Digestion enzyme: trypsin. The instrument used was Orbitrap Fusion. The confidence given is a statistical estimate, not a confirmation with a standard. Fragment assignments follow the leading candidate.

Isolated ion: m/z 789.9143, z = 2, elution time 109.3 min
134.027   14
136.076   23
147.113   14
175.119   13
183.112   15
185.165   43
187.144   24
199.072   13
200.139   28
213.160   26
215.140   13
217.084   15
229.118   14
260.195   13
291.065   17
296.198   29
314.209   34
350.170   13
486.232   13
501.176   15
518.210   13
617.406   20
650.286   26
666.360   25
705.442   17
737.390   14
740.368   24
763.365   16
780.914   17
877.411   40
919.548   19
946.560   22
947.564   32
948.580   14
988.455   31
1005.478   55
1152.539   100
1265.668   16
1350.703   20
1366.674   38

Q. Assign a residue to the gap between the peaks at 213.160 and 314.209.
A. With a residue mass of 101.048, threonine (T) matches the gap of 101.049.

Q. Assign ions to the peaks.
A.
147.113  y1 +K
260.195  y2 +L
650.286  y5 +DNC[Carboxymethyl]
763.365  y6 +I
877.411  y7 +N
1005.478  y8 +Q
1152.539  y9 +F
1366.674  y11 +TL
740.368  y12^2+ +L
213.160  b2 +VL
314.209  b3 +T
988.455  y8-17
296.198  b3-18
185.165  a2
780.914  precursor-18^2+
187.144  internal LT-28
215.140  internal LT
229.118  internal ID

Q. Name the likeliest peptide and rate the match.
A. VLTLFQNIDNC[Carboxymethyl]LK
Confidence: high
Runners-up: nothing close

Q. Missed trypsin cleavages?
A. Count: 0.

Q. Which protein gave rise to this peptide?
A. Armadillo repeat containing 10 (ARMC10, A0A4X1VD05), residues 245 to 257; the same sequence is also encoded elsewhere (other genes: 7).

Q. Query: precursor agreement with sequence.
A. Error +1.1 ppm vs. calculated m/z 789.9134.

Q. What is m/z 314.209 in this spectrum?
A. m/z 314.209 = b3; the first 3 residues (VLT), charge 1+.